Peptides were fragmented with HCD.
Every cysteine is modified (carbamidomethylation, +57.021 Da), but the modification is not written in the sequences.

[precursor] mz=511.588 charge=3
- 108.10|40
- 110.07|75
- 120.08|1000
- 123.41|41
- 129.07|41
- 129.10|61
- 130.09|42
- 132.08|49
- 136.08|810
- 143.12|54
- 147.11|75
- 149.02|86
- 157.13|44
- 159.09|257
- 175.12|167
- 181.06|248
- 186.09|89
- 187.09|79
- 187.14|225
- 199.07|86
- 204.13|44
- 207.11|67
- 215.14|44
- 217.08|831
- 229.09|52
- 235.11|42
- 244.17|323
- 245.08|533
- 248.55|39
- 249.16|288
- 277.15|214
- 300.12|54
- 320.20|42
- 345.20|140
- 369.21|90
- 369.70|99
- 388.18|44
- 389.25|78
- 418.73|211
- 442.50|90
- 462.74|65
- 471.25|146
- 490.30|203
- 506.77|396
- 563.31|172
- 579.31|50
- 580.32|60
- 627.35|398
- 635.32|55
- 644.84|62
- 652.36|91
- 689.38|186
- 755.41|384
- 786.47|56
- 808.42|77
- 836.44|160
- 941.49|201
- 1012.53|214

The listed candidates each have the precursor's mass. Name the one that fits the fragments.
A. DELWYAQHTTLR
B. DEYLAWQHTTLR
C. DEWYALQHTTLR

B, i.e. DEYLAWQHTTLR. Per candidate, the matched b and y ions number 7 for A, 12 for B and 7 for C.

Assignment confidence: 99%
Peaks accounted for:
- a2, 217.08
- imm Y, 136.08
- b2, 245.08
- y5, 627.35
- y8++, 506.77
- y6, 755.41
- int. YL-CO, 249.16
- imm W, 159.09
- int. TL-CO, 187.14
- int. YL, 277.15
- y8, 1012.53
- y4, 490.30
- y7, 941.49
- y9++, 563.31
- y1, 175.12
- y7++, 471.25
- y6-NH3++, 369.70
- y6-H2O++, 369.21
- y3, 389.25
- imm H, 110.07
- y7-NH3++, 462.74
- y10++, 644.84
- int. TL, 215.14